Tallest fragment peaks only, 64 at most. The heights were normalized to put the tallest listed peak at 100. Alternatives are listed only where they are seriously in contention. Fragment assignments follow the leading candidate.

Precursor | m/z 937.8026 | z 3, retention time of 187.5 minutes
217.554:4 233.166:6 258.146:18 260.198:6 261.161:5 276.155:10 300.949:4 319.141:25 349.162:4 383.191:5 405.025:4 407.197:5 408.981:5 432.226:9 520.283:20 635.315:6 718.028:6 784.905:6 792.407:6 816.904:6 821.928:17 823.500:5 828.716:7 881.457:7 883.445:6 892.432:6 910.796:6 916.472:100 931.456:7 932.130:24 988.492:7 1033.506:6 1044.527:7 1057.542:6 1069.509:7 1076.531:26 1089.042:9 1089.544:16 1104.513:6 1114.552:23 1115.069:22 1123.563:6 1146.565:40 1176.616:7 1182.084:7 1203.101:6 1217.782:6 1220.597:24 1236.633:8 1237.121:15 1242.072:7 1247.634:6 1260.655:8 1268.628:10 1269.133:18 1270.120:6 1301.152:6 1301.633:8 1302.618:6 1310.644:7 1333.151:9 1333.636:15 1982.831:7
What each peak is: 258.146 -> y2-H2O, 276.155 -> y2, 319.141 -> b3, 407.197 -> y3, 432.226 -> b4, 520.283 -> y4, 635.315 -> y5, 916.472 -> prec-CH4SO^3+, 932.130 -> prec-NH3^3+, 1044.527 -> y18-CH4SO^2+, 1076.531 -> y18^2+, 1089.042 -> b19^2+, 1089.544 -> b19^2+ isotope, 1146.565 -> b20^2+, 1182.084 -> y20-NH3^2+, 1203.101 -> b21^2+, 1268.628 -> b22^2+, 1269.133 -> b22^2+ isotope, 1333.151 -> b23^2+
Top candidate: NGFLLDGFPRTVRQAEM(ox)LDDLMEK - 90%
Elemental formula: C122H195N33O39S2
Monoisotopic mass: 2810.3731 Da
Precursor error: +4.6 ppm
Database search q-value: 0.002
Measured neutral mass: 2810.386 Da

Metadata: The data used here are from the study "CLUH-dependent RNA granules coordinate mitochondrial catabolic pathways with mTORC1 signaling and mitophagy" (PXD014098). The sample is from Mus musculus. Peptides were generated by digestion with trypsin. Data were collected with HCD fragmentation on Q Exactive.